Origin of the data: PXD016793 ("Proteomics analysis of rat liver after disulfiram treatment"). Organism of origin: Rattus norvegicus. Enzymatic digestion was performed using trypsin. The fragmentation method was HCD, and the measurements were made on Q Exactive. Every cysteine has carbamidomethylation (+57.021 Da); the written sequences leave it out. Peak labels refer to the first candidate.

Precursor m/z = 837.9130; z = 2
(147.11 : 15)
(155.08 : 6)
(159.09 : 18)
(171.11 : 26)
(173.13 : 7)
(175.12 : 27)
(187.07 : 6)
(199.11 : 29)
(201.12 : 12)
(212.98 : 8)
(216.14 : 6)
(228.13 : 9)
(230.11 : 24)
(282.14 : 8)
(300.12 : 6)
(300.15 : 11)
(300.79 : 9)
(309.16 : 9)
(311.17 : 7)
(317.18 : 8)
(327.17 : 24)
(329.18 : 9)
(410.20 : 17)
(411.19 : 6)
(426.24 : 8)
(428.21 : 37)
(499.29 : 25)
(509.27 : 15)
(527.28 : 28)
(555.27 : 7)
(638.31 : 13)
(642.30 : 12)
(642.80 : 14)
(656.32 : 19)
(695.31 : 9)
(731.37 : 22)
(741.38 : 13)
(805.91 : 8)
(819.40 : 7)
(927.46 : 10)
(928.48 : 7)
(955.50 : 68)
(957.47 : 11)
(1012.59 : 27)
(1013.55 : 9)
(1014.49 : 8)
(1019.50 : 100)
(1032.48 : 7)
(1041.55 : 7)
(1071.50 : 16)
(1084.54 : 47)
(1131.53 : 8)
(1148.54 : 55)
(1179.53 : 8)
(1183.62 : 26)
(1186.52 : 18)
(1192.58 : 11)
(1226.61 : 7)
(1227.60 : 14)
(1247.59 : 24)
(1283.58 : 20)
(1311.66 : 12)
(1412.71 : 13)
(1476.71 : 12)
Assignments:
171.11,a2
175.12,y1
199.11,b2
228.13,internal QV
230.11,internal TQ
282.14,b3-H2O
300.15,b3
311.17,internal TQV-H2O
329.18,internal TQV
410.20,b4-H2O
411.19,b4-NH3
426.24,internal PTQV
428.21,b4
499.29,a5
509.27,b5-H2O
527.28,b5
555.27,internal PTQVE
638.31,b6-H2O
656.32,b6
695.31,y5
805.91,p-CH4SO²⁺
955.50,y8-CH4SO
1019.50,y8
1084.54,y9-CH4SO
1148.54,y9
1183.62,y10-CH4SO
1192.58,b11-CH4SO
1311.66,y11-CH4SO
1412.71,y12-CH4SO
1476.71,y12
Best match: TPTQVEPLNM(ox)EIMR (confidence 60%); TPTQVEPLNMEIM(ox)R (confidence 40%)